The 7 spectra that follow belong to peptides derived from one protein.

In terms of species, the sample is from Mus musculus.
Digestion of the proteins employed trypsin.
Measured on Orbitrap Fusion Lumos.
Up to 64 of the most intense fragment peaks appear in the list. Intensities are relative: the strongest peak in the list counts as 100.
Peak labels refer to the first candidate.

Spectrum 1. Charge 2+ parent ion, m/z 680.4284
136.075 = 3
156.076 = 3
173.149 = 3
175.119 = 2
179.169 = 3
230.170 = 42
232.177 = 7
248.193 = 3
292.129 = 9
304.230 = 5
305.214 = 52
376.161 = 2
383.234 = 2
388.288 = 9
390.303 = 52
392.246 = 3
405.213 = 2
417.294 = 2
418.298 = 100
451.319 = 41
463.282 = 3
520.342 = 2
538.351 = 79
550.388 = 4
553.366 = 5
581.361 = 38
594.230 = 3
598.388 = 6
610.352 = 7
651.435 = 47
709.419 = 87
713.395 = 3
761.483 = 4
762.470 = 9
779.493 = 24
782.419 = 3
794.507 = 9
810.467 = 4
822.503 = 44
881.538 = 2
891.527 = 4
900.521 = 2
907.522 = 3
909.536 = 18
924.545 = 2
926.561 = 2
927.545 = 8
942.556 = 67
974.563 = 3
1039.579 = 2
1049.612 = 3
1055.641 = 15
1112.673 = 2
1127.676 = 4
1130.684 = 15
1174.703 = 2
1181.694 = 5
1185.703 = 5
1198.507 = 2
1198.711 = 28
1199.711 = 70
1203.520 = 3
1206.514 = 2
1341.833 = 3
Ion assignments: cleaved tag (305.214) | b1 (392.246) | y1 (451.319) | b2 (463.282) | y2 (550.388) | b3 (610.352) | y3 (651.435) | b4 (709.419) | b5 (810.467) | a6 (881.538) | b6-H2O (891.527) | b6 (909.536)
Candidates:
  (+304.21)-SAFVTVK(+304.21) [99%]

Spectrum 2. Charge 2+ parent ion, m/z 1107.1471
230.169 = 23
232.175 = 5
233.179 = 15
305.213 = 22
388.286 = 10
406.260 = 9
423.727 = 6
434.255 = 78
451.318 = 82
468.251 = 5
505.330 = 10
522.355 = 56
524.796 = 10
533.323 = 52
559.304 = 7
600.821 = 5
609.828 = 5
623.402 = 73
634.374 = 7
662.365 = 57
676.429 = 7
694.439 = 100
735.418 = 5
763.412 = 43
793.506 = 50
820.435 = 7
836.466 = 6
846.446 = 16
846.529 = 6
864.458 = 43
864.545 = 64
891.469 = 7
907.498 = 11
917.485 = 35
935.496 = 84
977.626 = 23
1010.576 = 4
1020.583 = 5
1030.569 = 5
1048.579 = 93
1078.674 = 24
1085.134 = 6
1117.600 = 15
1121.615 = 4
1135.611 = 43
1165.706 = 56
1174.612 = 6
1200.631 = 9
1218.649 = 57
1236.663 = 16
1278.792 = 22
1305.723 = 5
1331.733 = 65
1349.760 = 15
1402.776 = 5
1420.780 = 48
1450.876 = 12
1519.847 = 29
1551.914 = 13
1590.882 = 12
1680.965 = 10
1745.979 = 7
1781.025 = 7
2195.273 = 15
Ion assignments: cleaved tag (305.213) | a1 (406.260) | b1 (434.255) | y1 (451.318) | a2 (505.330) | y2 (522.355) | b2 (533.323) | y3 (623.402) | a3 (634.374) | b3 (662.365) | y4-H2O (676.429) | y4 (694.439) | a4 (735.418) | b4 (763.412) | y5 (793.506) | a5 (836.466) | b5-H2O (846.446) | y6-H2O (846.529) | b5 (864.458) | y6 (864.545) | a6 (907.498) | b6-H2O (917.485) | b6 (935.496) | y7 (977.626) | a7 (1020.583) | b7-H2O (1030.569) | b7 (1048.579) | y8 (1078.674) | b8-H2O (1117.600) | b8 (1135.611) | y9 (1165.706) | b9-H2O (1218.649) | b9 (1236.663) | y10 (1278.792) | b10-H2O (1331.733) | b11-H2O (1402.776) | b11 (1420.780) | y12 (1450.876) | b12 (1519.847) | y13 (1551.914) | b13 (1590.882) | y14 (1680.965)
Candidates:
  (+304.21)-EVETTALSTIAVATAK(+304.21) [99%]

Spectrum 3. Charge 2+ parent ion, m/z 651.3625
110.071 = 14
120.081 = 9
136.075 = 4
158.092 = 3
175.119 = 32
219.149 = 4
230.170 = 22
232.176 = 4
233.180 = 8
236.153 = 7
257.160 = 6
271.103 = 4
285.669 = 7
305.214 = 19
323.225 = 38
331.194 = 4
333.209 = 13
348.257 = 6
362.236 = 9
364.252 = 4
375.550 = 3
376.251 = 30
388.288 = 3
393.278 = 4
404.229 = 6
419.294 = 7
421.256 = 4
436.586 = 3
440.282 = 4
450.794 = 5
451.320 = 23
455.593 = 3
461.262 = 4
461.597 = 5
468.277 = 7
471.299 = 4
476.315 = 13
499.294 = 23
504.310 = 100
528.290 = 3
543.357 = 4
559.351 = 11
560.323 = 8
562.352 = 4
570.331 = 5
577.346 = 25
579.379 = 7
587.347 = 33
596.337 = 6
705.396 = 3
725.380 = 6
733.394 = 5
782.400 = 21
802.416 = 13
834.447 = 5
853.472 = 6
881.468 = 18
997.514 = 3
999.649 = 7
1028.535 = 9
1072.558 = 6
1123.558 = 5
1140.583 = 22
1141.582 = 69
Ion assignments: imm F (120.081) | imm Y (136.075) | y1-NH3 (158.092) | y1 (175.119) | y2-NH3 (257.160) | cleaved tag (305.214) | y3-NH3 (404.229) | y3 (421.256) | a1 (440.282) | b1 (468.277) | y5-NH3 (560.323) | y5 (577.346) | b2 (596.337) | b3 (725.380) | b4 (782.400) | y7 (834.447) | a5 (853.472) | b5 (881.468) | b6 (1028.535)
Candidates:
  (+304.21)-YQEGVFVR [99%]

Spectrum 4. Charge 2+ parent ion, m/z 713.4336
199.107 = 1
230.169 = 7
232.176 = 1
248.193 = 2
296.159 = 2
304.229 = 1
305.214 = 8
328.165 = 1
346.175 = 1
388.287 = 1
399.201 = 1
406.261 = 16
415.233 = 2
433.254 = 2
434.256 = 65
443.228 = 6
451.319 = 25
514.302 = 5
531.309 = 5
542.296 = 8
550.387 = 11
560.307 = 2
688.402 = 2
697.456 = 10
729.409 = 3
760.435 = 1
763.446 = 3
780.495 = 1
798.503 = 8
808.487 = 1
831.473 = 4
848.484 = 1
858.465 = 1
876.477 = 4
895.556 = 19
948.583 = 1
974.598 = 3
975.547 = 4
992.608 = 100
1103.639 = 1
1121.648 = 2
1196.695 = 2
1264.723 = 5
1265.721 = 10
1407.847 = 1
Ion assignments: internal PT (199.107) | internal PPT (296.159) | cleaved tag (305.214) | internal PTF-H2O (328.165) | internal PTF (346.175) | a1 (406.261) | b1 (434.256) | internal PPTF (443.228) | y1 (451.319) | b2 (531.309) | internal PPTFV (542.296) | y2 (550.387) | y3 (697.456) | b4 (729.409) | y4-H2O (780.495) | y4 (798.503) | a5 (848.484) | b5-H2O (858.465) | b5 (876.477) | y5 (895.556) | y6-H2O (974.598) | b6 (975.547) | y6 (992.608)
Candidates:
  (+304.21)-EPPTFVK(+304.21) [99%]

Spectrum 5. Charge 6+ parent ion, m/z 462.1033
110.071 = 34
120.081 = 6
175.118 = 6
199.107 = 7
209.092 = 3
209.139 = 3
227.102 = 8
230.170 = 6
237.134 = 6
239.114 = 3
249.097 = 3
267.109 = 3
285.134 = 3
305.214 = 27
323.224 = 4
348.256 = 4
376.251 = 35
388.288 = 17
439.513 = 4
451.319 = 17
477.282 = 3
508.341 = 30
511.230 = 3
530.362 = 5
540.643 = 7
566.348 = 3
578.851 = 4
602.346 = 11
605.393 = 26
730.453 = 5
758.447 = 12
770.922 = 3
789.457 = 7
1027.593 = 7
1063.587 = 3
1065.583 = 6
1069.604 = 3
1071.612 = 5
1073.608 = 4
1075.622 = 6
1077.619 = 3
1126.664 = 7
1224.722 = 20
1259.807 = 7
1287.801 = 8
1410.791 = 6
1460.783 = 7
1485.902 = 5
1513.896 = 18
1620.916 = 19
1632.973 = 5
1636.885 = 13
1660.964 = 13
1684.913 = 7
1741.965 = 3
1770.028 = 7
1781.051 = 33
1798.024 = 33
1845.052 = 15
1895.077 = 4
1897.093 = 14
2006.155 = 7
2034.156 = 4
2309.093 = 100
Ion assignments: imm H (110.071) | imm F (120.081) | cleaved tag (305.214) | y1 (451.319) | y2 (508.341) | internal PEFH (511.230) | y3 (605.393) | a4 (730.453) | b4 (758.447) | a6 (1259.807) | b6 (1287.801) | a8 (1485.902) | b8 (1513.896) | a9 (1632.973) | b9 (1660.964) | a10 (1770.028) | b10 (1798.024) | y11-H2O (1895.077) | b11 (1897.093) | a12 (2006.155) | b12 (2034.156)
Candidates:
  (+304.21)-RAPEPK(+304.21)PEFHVHEPGK(+304.21) [98%]

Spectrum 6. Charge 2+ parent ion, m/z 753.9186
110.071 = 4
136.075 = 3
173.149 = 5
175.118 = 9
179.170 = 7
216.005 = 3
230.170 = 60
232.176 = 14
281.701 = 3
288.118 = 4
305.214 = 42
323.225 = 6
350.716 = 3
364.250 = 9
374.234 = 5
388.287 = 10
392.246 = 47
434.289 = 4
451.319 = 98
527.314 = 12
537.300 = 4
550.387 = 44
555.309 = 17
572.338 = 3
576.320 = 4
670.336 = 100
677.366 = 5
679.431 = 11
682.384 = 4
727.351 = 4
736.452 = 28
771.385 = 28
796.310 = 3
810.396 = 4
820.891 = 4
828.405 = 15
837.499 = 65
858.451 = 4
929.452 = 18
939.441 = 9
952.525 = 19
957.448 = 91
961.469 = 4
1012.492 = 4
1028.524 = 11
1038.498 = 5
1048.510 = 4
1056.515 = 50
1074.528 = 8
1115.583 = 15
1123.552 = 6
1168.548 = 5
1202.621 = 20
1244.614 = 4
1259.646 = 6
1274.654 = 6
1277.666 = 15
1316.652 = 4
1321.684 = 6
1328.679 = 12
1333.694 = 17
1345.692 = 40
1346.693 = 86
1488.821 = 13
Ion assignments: imm Y (136.075) | internal TGE (288.118) | cleaved tag (305.214) | a1 (364.250) | b1 (392.246) | y1-NH3 (434.289) | y1 (451.319) | a2 (527.314) | b2-H2O (537.300) | y2 (550.387) | b2 (555.309) | b3 (670.336) | y3 (679.431) | y4 (736.452) | b4 (771.385) | b5-H2O (810.396) | b5 (828.405) | y5 (837.499) | a6 (929.452) | b6-H2O (939.441) | y6 (952.525) | b6 (957.448) | a7 (1028.524) | b7-H2O (1038.498) | b7 (1056.515) | y7 (1115.583)
Candidates:
  (+304.21)-SYDTGEVK(+304.21) [99%]

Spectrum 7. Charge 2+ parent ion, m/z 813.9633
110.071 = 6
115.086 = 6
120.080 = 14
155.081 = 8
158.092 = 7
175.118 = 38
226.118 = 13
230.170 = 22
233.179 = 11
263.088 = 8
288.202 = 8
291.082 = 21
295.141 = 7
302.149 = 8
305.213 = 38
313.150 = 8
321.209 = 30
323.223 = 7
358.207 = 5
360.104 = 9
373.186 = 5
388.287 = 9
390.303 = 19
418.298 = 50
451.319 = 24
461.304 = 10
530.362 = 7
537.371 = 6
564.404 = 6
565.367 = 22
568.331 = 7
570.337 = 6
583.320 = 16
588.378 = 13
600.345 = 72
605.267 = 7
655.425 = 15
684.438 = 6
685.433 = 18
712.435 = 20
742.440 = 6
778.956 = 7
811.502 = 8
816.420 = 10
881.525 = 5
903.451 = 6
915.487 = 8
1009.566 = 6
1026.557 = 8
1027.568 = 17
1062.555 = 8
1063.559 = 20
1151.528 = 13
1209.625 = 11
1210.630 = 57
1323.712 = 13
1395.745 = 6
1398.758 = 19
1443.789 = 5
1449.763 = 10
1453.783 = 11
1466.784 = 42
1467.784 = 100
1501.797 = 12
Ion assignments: imm F (120.080) | y1-NH3 (158.092) | y1 (175.118) | y2 (288.202) | internal PQS-H2O (295.141) | cleaved tag (305.213) | internal PQS (313.150) | y3-NH3 (358.207) | a1 (390.303) | b1 (418.298) | a2 (537.371) | b2 (565.367) | y5-NH3 (583.320) | y5 (600.345) | a3 (684.438) | b3 (712.435) | b4 (811.502) | y7 (816.420) | y8 (915.487) | b6-H2O (1009.566) | b6 (1027.568) | y9 (1062.555) | y10 (1209.625)
Candidates:
  (+304.21)-LFFVSEPQSIR [99%]

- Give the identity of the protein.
  Titin (Ttn, A2ASS6).